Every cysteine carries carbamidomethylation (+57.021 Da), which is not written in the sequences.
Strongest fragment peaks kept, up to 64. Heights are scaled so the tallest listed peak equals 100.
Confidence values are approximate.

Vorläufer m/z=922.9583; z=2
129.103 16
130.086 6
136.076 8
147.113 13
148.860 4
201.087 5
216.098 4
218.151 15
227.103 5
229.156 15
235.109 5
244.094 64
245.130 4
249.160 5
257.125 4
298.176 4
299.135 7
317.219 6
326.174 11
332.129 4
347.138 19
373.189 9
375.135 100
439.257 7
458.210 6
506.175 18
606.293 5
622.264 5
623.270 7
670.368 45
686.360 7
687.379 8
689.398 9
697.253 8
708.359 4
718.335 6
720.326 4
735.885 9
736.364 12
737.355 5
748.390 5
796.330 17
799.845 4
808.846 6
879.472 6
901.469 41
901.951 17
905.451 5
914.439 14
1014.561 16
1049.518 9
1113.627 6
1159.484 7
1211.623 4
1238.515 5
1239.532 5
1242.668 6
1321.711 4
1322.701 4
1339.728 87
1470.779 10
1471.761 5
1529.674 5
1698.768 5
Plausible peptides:
1. [+43.0058]-AEMMPEVLPDRSEVAK - 0.90
Error: +11.5 ppm; Matched intensity: 68%; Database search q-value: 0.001; Taxon: Nematostella vectensis; Measured neutral mass: 1843.902 Da
Interpreted peaks: 129.103 y1-18 | 130.086 y1-17 | 147.113 y1 | 216.098 a2 | 218.151 y2 | 227.103 int PE | 244.094 b2 | 317.219 y3 | 326.174 int PEV | 347.138 a3 | 375.135 b3 | 439.257 int PEVL | 506.175 b4 | 670.368 y12^2 | 689.398 y6 | 735.885 y13^2 | 901.469 y8 | 914.439 precursor-17^2 | 1014.561 y9 | 1113.627 y10 | 1242.668 y11 | 1321.711 y12-18 | 1322.701 y12-17 | 1339.728 y12 | 1470.779 y13

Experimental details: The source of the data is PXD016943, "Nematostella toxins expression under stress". Origin (species): Nematostella vectensis. Digestion was done with trypsin. Measured on Q Exactive (HCD).